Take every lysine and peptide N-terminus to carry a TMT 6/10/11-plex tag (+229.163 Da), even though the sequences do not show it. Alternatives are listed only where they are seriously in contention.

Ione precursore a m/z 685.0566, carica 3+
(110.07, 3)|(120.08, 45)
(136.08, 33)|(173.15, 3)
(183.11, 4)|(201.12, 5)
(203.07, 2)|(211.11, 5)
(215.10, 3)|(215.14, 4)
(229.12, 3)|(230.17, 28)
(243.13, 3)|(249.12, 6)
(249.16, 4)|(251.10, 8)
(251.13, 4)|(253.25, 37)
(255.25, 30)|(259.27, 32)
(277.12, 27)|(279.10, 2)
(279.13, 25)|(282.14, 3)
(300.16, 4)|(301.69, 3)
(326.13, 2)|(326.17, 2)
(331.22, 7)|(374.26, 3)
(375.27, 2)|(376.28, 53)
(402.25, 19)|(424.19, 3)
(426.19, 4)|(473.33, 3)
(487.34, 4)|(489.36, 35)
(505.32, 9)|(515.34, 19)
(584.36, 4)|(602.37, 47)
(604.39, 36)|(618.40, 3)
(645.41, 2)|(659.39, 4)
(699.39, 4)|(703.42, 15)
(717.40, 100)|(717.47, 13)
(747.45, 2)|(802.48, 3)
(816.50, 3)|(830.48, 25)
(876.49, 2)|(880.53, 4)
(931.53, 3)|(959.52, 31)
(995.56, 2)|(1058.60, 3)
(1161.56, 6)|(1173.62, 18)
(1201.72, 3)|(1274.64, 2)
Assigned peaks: y1 (376.28), y2 (489.36), y3 (604.39), y4 (717.47), y5 (880.53), y6 (995.56), b1 (331.22), b2 (402.25), b3 (515.34), b4 (602.37), b5 (717.40), b6 (830.48), b7 (959.52), b8 (1058.60), b9 (1173.62), b4-H2O (584.36), b5-H2O (699.39), a2 (374.26), a3 (487.34), a6 (802.48), a7 (931.53), int. IS-H2O (183.11), int. IS (201.12), int. SD (203.07), int. VD (215.10), int. IE-CO (215.14), int. DI (229.12), int. IE (243.13), int. DY-CO (251.10), int. DY (279.10), Y immonium (136.08), intact tag (230.17)
Best match: TAISDIEVDYIDIK
Chance of being right: 0.99
Not ruled out: none found
PTMs: only the fixed ones
Molecular formula: C87[13C]8H155N17[15N]2O30
Precursor error: +4.1 ppm
Bonds covered: 13 of 13
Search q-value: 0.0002
From protein: Valine--tRNA ligase, mitochondrial (KIW84_065453, A0A9D4WEE0)
Organism: Pisum sativum
Measured neutral mass: 2052.148 Da
Order not shown by the fragments: none

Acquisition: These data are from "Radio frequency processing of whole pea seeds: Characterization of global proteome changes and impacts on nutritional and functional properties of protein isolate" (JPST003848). Sampled organism(s): Lathyrus oleraceus subsp. oleraceus. The protease here was trypsin. Tandem mass spectra were obtained on Q Exactive.